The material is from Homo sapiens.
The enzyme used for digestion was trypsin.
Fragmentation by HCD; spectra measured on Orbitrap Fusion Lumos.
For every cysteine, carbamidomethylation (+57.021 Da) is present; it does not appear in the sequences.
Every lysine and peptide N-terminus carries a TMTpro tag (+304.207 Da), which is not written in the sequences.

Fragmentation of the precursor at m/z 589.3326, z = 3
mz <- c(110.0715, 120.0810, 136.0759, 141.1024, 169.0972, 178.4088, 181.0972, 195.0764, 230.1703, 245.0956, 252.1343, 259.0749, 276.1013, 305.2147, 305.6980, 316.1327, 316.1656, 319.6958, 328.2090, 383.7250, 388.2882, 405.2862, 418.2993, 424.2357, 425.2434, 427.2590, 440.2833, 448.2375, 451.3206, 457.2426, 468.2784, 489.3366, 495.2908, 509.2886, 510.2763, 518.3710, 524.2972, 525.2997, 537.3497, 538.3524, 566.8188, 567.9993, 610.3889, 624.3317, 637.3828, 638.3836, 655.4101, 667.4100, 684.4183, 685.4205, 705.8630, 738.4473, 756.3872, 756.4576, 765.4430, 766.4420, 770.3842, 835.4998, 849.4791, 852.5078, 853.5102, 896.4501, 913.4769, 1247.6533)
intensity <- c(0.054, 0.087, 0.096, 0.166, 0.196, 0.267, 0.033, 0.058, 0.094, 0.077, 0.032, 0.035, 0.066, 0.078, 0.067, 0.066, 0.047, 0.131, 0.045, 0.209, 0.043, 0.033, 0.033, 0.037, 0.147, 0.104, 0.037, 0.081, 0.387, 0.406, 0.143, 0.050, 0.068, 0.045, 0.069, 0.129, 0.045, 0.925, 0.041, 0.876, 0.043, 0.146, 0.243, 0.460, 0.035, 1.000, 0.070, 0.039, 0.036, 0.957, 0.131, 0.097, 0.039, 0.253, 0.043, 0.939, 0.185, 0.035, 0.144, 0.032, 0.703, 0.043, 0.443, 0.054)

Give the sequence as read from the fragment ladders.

Given a precursor m/z of 589.3326 and a charge of 3+, the neutral mass equals 1764.976 Da.

y ions: C-terminus first, starting mass water plus a proton (19.018):
y1 451.3206: +432.3028 = K(+304.21)
y2 538.3524: +87.0318 = S
y3 685.4205: +147.0681 = F
y4 756.4576: +71.0371 = A
y5 853.5102: +97.0526 = P
Step from the final y ion to the whole peptide (MH+): 912.47 = an unresolved gap

b ions read from the N-terminal end; the starting point is a proton (1.007):
b1 468.2784: +467.2711 = Y with the terminal +304.21
b2 525.2997: +57.0213 = G
b3 638.3836: +113.0839 = L/I
b4 766.4420: +128.0584 = Q
b5 913.4769: +147.0349 = M(+15.99)

The matching peptide is YGIQM(ox)PAFSK; 1764.973 Da is its calculated mass. The mass differences alone cannot distinguish L from I.

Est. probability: 99%
Annotation: 120.0810 is F immonium, 136.0759 is Y immonium, 141.1024 is int. PA-CO, 169.0972 is int. PA, 245.0956 is int. M(ox)P, 276.1013 is int. QM(ox), 305.2147 is tag ion, 316.1327 is int. M(ox)PA, 316.1656 is int. PAF, 427.2590 is y_5++, 440.2833 is a_1, 451.3206 is y_1, 468.2784 is b_1, 525.2997 is b_2, 538.3524 is y_2, 567.9993 is parent-CH4SO+++, 610.3889 is a_3, 638.3836 is b_3, 667.4100 is y_3-H2O, 685.4205 is y_3, 738.4473 is y_4-H2O, 756.4576 is y_4, 766.4420 is b_4, 835.4998 is y_5-H2O, 849.4791 is b_5-CH4SO, 853.5102 is y_5, 896.4501 is b_5-NH3, 913.4769 is b_5